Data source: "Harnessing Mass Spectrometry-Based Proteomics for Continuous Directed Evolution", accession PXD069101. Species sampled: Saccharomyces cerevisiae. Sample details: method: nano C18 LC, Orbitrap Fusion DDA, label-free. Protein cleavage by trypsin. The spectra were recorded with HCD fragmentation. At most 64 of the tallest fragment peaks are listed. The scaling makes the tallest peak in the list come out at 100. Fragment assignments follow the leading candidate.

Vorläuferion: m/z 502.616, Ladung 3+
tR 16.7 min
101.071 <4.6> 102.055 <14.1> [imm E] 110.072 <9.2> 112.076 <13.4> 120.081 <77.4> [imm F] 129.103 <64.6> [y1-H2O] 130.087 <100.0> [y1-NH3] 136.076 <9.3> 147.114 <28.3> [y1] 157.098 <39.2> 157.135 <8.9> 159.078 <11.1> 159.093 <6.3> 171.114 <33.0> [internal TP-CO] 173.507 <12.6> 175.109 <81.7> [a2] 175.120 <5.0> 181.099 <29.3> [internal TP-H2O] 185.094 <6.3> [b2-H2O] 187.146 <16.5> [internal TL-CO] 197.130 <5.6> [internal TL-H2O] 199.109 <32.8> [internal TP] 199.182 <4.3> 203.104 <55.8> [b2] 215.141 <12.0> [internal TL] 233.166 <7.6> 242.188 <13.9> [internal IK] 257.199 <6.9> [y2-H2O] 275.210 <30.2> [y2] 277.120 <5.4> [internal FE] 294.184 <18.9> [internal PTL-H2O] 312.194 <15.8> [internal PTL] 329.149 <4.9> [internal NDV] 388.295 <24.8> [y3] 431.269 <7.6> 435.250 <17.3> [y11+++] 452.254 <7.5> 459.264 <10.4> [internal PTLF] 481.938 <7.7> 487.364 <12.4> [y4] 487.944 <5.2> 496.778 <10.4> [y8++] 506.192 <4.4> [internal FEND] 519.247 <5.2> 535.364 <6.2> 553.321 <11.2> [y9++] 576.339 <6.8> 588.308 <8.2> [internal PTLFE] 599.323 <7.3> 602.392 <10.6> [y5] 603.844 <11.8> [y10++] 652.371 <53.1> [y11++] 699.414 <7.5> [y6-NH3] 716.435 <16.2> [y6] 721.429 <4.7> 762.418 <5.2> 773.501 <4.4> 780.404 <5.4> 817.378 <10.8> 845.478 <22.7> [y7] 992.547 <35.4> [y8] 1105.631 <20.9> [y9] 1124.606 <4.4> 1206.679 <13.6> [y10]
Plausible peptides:
#1 TTPTLFENDVIKK, probability 99%
PTMs: none | Molecular formula: C68H112N16O22 | Intensity explained: 81% | Backbone bonds with an ion: 11 of 12 | Taxon: Saccharomyces cerevisiae | Neutral mass: 1504.826 Da | Order not shown by the fragments: none